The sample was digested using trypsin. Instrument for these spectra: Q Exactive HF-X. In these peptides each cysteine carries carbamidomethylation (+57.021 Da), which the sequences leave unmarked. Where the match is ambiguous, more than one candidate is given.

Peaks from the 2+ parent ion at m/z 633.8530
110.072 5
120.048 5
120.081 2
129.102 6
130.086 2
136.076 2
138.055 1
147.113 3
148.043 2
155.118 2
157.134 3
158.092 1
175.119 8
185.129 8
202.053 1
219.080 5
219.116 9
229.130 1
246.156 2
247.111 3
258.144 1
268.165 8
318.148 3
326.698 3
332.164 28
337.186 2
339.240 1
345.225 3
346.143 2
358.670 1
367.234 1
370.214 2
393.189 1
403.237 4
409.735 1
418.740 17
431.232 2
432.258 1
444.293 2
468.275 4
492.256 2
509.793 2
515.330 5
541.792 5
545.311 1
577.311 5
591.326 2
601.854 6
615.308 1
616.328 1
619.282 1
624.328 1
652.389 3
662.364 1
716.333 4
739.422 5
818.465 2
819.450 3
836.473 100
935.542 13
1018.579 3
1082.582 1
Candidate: LAM[+15.9949]VPSHAVVAR
Certainty: very strong
PTMs: oxidation on M3 | Elemental formula: C55H95N17O15S | Matched intensity: 86% | Cleavages seen: 11 of 11 | Protein: Serotransferrin (TF, Q29443) | Species: Bos taurus | Observed mass: 1265.691 Da | Termini: one end was not made by the enzyme
Explained peaks: {"110.072": "imm(H)", "157.134": "a2", "158.092": "y1-NH3", "175.119": "y1", "185.129": "b2", "219.080": "internal-AM[+15.9949]", "219.116": "internal-M[+15.9949]V-CO", "229.130": "y2-NH3", "246.156": "y2", "247.111": "internal-M[+15.9949]V", "268.165": "b3-CH4SO", "318.148": "internal-AM[+15.9949]V", "326.698": "y6++", "332.164": "b3", "345.225": "y3", "367.234": "b4-CH4SO", "370.214": "y7++", "393.189": "internal-PSHA", "403.237": "a4", "409.735": "y8-H2O++", "418.740": "y8++", "431.232": "b4", "444.293": "y4", "468.275": "y9++", "492.256": "internal-PSHAV", "509.793": "y10-CH4SO++", "515.330": "y5", "541.792": "y10++", "545.311": "y11-CH4SO++", "577.311": "y11++", "591.326": "internal-PSHAVV", "601.854": "p-CH4SO++", "652.389": "y6", "739.422": "y7", "818.465": "y8-H2O", "819.450": "y8-NH3", "836.473": "y8", "935.542": "y9", "1018.579": "y10-CH4SO", "1082.582": "y10"}